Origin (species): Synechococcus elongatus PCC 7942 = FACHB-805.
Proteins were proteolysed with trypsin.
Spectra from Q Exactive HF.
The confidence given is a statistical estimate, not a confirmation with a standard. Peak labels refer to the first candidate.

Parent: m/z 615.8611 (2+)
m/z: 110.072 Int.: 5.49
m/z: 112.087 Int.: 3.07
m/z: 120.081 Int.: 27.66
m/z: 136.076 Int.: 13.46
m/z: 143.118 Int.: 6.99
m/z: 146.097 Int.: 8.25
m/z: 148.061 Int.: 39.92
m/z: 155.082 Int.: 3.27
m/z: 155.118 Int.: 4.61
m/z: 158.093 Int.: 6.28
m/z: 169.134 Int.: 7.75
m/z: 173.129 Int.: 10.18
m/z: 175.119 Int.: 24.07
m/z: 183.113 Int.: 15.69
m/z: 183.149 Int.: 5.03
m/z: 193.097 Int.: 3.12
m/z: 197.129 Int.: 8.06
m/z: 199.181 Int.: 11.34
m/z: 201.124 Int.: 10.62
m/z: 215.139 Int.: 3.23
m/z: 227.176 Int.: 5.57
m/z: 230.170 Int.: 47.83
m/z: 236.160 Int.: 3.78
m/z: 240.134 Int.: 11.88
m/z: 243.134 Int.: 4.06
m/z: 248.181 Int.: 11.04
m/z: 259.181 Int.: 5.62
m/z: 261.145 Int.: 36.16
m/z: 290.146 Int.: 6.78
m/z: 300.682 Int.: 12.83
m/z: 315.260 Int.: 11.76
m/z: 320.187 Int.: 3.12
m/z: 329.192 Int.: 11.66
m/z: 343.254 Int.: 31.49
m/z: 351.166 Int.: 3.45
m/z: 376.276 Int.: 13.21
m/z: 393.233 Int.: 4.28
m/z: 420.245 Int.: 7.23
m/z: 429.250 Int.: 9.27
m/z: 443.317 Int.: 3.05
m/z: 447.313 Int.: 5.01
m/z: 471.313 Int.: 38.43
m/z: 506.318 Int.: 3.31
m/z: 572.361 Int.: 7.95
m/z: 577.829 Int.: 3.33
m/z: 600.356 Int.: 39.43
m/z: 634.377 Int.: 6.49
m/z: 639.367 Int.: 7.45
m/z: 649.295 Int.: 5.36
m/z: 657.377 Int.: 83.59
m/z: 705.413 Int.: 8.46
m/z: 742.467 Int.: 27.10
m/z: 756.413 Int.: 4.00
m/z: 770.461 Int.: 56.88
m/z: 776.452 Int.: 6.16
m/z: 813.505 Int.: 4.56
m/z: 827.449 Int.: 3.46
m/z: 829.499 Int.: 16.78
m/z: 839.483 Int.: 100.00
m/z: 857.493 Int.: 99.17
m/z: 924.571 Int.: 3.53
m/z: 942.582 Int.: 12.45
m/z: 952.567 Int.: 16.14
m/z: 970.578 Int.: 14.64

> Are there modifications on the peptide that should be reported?
Yes. What should be reported: a TMT 6/10/11-plex tag on the N-terminus.

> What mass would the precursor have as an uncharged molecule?
The m/z less the proton mass (1.00728), all multiplied by 2, is 1229.708 Da.

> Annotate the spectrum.
y1	148.061
internal-LS-CO	173.129
internal-LS-H2O	183.113
internal-LL-CO	199.181
internal-LS	201.124
internal-LL	227.176
tag ion	230.170
y2-H2O	243.134
y2	261.145
a1	315.260
b1	343.254
a2	443.317
b2	471.313
a3	572.361
b3	600.356
b4-H2O	639.367
b4	657.377
a5	742.467
b5	770.461
a6	829.499
b6-H2O	839.483
b6	857.493
a7	942.582
b7-H2O	952.567
b7	970.578

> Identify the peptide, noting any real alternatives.
#1 (+229.16)-LQEGLSLLE (prob. 99%)